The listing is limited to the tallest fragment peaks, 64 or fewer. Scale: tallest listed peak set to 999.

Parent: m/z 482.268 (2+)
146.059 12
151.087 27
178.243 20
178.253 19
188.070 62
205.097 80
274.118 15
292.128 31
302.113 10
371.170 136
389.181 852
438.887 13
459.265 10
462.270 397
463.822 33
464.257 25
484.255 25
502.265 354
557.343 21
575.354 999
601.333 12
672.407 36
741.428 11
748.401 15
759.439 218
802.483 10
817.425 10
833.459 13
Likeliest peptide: KSFVLPSW (99%)
Mods: none; Molecular formula: C48H70N10O11; Theoretical neutral mass: 962.5226 Da; Share of listed intensity explained: 93%; Bonds covered: 6 of 7; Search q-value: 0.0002; From protein: Deoxynucleotidyltransferase terminal-interacting protein 1 (DNTTIP1, Q9H147); Location: 295-302; Observed mass: 962.521 Da; Order not fixed by the main ion series: K1-S2
Identified fragments: b5 575.354 | y3 389.181 | b4 462.270 | y4 502.265 | b7 759.439 | y3-H2O 371.170 | y1 205.097 | b6 672.407 | y2 292.128 | y4-H2O 484.255 | b5-H2O 557.343 | y6 748.401 | y2-H2O 274.118 | y5 601.333 | b7-H2O 741.428 | y7-H2O 817.425

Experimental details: The material is from Homo sapiens. Sample conditions: material: CD34-enriched hematopoietic progenitor cells from mobilized blood; clinical group: benign (no hematological malignancy); extract: HLA class I peptides (W6/32 immunoaffinity); method: nano-LC-MS/MS, Orbitrap Fusion Lumos, CID, positive. The workflow contained no protease digestion step. Ion dissociation was performed by CID.